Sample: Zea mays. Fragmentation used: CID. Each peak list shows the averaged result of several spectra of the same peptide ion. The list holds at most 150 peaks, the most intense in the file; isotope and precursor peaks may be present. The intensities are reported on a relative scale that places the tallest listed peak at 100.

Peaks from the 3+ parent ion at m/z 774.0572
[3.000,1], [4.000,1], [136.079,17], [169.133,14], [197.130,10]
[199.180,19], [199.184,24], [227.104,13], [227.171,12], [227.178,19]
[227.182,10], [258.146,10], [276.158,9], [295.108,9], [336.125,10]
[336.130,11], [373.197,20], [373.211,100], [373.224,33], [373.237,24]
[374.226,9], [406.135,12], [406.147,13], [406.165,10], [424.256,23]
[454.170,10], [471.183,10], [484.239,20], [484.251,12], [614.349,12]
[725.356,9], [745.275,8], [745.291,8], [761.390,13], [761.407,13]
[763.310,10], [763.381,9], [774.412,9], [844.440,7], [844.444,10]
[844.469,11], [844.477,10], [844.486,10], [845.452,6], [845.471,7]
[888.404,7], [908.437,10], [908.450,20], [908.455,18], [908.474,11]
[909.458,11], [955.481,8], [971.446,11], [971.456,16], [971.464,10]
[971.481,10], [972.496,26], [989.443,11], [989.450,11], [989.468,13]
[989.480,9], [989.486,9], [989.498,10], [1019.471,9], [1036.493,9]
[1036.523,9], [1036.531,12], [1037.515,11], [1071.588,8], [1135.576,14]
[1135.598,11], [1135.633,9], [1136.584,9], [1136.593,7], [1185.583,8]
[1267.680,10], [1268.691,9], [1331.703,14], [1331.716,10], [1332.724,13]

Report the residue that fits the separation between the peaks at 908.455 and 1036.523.
Peak-to-peak difference 128.068; matches glutamine (Q), residue mass 128.059.

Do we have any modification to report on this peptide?
Yes, record oxidation on M14.

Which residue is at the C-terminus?
K = lysine.

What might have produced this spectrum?
IIYGDYYTPVVQFM[+15.9949]LQPEK - high

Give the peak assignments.
373.211 [y3] | 424.256 [int. PVVQ] | 484.239 [y4-NH3] | 199.180 [a2] | 227.178 [b2] | 908.455 [y7] | 136.079 [Imm-Y] | 971.456 [b8-H2O] | 1135.576 [y9] | 1331.703 [y11] | 989.468 [b8] | 761.390 [y6] | 1332.724 [y11 isotope] | 614.349 [y5] | 909.458 [y7 isotope] | 844.469 [y7-CH4SO] | 1037.515 [y8 isotope] | 258.146 [y2-H2O] | 336.125 [int. YGD] | 725.356 [b6] | 276.158 [y2] | 1136.584 [y9 isotope] | 1019.471 [y8-NH3] | 1036.523 [y8] | 1071.588 [y9-CH4SO] | 1185.583 [b10] | 888.404 [b7]